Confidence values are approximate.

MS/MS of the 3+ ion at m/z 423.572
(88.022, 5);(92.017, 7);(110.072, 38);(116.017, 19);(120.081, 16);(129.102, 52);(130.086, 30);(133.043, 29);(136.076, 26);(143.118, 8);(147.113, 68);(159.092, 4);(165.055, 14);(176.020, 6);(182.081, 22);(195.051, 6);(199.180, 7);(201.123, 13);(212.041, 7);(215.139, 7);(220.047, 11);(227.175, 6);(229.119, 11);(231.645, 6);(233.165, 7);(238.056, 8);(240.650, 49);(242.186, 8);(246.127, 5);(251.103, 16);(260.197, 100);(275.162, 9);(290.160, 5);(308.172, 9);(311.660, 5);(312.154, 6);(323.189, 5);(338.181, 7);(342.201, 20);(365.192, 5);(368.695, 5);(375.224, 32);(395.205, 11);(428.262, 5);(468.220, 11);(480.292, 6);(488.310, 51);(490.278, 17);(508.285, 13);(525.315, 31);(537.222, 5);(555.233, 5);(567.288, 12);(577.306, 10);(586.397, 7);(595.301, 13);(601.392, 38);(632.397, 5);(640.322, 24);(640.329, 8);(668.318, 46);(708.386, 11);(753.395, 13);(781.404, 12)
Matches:
1. GLHSLC(cam)LLDIK - firm
Elemental formula: C56H97N15O16S; Monoisotopic mass: 1267.6958 Da; Share of listed intensity explained: 62%; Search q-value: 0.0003; Source protein: diphthine methyl ester synthase (NEMVEDRAFT_v1g93189, A7RTU2); Protein's organism: Nematostella vectensis; Order taken from the database: G1-H3
Labelled peaks: 110.072 immonium H; 129.102 y1-H2O; 130.086 y1-NH3; 133.043 immonium C(cam); 143.118 a2; 147.113 y1; 199.180 LL-CO internal; 201.123 SL internal; 227.175 LL internal; 229.119 LD internal; 242.186 y2-H2O; 260.197 y2; 290.160 b3-H2O; 308.172 b3; 338.181 LHS internal; 342.201 LLD internal; 375.224 y3; 395.205 b4; 480.292 a5; 488.310 y4; 490.278 b5-H2O; 508.285 b5; 601.392 y5; 640.322 a6; 668.318 b6; 781.404 b7

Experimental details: Source species: Nematostella vectensis. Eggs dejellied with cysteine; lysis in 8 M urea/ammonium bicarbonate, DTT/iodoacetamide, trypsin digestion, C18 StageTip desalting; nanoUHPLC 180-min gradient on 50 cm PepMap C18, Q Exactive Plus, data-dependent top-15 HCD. The peptides come from proteins digested with trypsin. The peak lists were processed by MaxQuant, which moves fragments of known charge to their 1+ m/z.